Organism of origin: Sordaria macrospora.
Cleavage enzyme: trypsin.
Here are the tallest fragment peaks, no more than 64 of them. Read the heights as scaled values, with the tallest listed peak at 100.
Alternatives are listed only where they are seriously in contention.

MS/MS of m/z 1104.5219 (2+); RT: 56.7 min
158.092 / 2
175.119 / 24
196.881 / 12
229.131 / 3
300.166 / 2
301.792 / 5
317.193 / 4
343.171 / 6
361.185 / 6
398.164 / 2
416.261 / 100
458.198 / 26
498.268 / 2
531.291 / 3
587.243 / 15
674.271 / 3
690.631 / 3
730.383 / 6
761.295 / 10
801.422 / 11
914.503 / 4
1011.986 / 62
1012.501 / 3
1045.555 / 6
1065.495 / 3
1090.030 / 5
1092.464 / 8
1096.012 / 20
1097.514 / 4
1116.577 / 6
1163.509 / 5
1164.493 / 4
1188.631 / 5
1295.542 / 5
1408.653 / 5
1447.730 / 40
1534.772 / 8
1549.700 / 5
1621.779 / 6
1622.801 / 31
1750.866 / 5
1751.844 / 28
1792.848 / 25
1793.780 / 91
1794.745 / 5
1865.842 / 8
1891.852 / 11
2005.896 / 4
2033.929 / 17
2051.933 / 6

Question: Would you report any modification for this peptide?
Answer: No, nothing to report.

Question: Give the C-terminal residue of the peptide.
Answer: Arginine (R).

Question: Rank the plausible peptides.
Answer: ADRDESSPYAAMLAAQDVAAR (very strong)

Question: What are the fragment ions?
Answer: 175.119 y_1, 317.193 y_3, 416.261 y_4, 531.291 y_5, 730.383 y_7, 801.422 y_8, 914.503 y_9, 1045.555 y_10, 1116.577 y_11, 1447.730 y_14, 1534.772 y_15, 1621.779 y_16, 1750.866 y_17, 1865.842 y_18, 343.171 b_3, 458.198 b_4, 587.243 b_5, 674.271 b_6, 761.295 b_7, 1092.464 b_10, 1163.509 b_11, 1549.700 b_15, 1891.852 b_18, 2033.929 b_20, 158.092 y_1-NH3, 229.131 y_2-NH3, 300.166 y_3-NH3, 1096.012 precursor-NH3^2

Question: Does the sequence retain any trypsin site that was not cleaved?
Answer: Cleavage did not occur after R3; the total is 1.

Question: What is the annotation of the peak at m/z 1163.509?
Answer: m/z: 1163.509 | Ion: b_11 | Description: the first 11 residues (ADRDESSPYAA), charge 1+

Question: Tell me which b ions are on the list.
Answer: b3, b4, b5, b6, b7, b10, b11, b15, b18 and b20.

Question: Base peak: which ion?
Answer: The peak at m/z 416.261 is assigned to y_4, which represents the last 4 residues (VAAR), charge 1+.